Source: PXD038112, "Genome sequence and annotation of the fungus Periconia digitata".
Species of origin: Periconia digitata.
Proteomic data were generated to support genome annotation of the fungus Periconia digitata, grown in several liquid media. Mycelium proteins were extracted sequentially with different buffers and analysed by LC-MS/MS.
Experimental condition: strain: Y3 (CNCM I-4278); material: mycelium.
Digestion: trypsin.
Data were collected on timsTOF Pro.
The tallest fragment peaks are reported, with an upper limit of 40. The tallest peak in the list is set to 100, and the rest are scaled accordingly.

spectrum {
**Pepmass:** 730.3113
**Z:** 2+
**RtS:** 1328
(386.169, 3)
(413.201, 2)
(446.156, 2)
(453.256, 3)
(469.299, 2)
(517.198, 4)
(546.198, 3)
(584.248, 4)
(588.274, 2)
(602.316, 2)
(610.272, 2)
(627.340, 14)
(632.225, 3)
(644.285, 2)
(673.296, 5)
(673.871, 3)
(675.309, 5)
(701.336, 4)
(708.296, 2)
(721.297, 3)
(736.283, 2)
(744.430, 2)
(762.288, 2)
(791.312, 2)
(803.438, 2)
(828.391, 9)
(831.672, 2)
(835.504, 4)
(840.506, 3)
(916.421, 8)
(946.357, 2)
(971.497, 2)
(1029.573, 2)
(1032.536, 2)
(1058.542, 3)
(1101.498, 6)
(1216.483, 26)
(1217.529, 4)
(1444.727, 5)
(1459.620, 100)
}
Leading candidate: DGADWSGAFGHDPK
Match probability: 90%
Calculated mass: 1458.6164 Da; Matched intensity: 10%; Cleavages seen: 3 of 13; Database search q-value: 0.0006; Taxon: Periconia digitata; Residues whose order the peaks leave open: D1-G2, A3-D4, W5-S6, G7-K14
Ions assigned: 828.39 (y8) | 1101.50 (y10) | 644.29 (y12^2) | 632.23 (b6) | 946.36 (b10-H2O) | 721.30 (precursor-H2O^2)